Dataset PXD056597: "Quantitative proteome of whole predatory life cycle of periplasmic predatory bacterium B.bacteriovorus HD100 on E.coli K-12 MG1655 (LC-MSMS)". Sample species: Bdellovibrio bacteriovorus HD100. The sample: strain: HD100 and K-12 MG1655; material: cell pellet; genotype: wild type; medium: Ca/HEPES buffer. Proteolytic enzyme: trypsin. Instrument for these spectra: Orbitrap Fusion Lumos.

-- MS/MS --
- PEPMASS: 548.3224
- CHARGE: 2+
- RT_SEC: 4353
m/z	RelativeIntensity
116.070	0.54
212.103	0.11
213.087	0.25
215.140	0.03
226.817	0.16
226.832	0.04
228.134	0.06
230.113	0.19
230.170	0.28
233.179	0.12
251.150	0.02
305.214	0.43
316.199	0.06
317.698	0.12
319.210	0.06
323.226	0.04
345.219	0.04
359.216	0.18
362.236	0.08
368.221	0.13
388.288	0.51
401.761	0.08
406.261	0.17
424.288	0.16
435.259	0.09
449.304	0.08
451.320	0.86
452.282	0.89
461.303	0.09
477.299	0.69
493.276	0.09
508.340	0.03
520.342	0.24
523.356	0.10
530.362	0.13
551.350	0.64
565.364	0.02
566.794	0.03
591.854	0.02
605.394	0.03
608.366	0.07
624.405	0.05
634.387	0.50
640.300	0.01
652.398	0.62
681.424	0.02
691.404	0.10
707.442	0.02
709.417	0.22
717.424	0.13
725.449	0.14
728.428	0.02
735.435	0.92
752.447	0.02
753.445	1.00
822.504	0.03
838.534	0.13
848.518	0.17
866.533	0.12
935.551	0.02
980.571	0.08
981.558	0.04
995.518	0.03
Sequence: (tmtpro)-FVTTINP
Confidence in the match: 0.99
Lower-ranked matches: nothing close
Formula: C45[13C]7H83N9[15N]2O14 | Calculated monoisotopic mass: 1094.6297 Da | Precursor mass error: +0.5 ppm | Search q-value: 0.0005 | Protein match: Branched-chain amino acid ABC transporter, amino acid-binding protein (Bd3385, Q6MHZ9) | Protein positions: 367-373 | Measured neutral mass: 1094.630 Da | Order taken from the database: none
Explained peaks: 116.070 [y1] | 212.103 [y2-H2O] | 213.087 [y2-NH3] | 215.140 [int(TI)] | 228.134 [int(IN)] | 230.113 [y2] | 305.214 [intact tag] | 424.288 [a1] | 452.282 [b1] | 523.356 [a2] | 551.350 [b2] | 624.405 [a3] | 634.387 [b3-H2O] | 652.398 [b3] | 725.449 [a4] | 735.435 [b4-H2O] | 753.445 [b4] | 838.534 [a5] | 848.518 [b5-H2O] | 866.533 [b5] | 980.571 [b6]